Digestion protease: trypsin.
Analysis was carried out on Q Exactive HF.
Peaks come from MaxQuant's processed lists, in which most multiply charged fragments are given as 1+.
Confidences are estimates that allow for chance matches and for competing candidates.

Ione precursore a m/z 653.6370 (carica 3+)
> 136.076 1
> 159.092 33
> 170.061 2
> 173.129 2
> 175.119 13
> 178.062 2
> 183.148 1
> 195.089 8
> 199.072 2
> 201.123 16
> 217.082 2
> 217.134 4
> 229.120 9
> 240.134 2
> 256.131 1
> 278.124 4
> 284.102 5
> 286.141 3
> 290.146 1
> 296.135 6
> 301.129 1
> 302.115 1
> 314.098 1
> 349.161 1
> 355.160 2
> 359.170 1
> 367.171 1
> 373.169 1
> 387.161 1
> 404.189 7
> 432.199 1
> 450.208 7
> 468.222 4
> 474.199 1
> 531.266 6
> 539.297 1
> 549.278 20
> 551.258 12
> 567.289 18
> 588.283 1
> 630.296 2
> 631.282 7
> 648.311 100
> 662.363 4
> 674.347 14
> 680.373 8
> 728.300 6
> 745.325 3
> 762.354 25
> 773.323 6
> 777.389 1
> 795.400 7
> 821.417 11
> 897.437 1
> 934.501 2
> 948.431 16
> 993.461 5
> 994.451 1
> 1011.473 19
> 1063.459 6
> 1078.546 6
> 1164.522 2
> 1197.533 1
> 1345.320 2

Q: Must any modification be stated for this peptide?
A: No, nothing to report.

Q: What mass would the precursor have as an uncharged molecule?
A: That works out to 1957.889 Da: (m/z − 1.00728) × 3.

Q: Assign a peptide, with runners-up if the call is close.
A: GHTATVLDTDWNPFNDR
ID confidence: confident

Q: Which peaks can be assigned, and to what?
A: immonium W 159.09, int TV-CO 173.13, y1 175.12, b2 195.09, int DT-H2O 199.07, int TV 201.12, int DT 217.08, int LD 229.12, b3-H2O 278.12, y2 290.15, b3 296.14, int WN 301.13, int DW 302.12, b4-H2O 349.16, int NPF 359.17, b4 367.17, y6-NH3^2 373.17, y3-NH3 387.16, y3 404.19, b5-H2O 450.21, b5 468.22, int PFND 474.20, a6 539.30, b6-H2O 549.28, y4 551.26, b6 567.29, y5-H2O 630.30, y5-NH3 631.28, y5 648.31, b7-H2O 662.36, b7 680.37, y6-NH3 745.33, y6 762.35, b8-H2O 777.39, b8 795.40, y7 948.43, b10-H2O 993.46, b10 1011.47, y8 1063.46

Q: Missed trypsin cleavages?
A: None.

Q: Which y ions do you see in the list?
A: y1, y2, y3, y4, y5, y6, y7 and y8.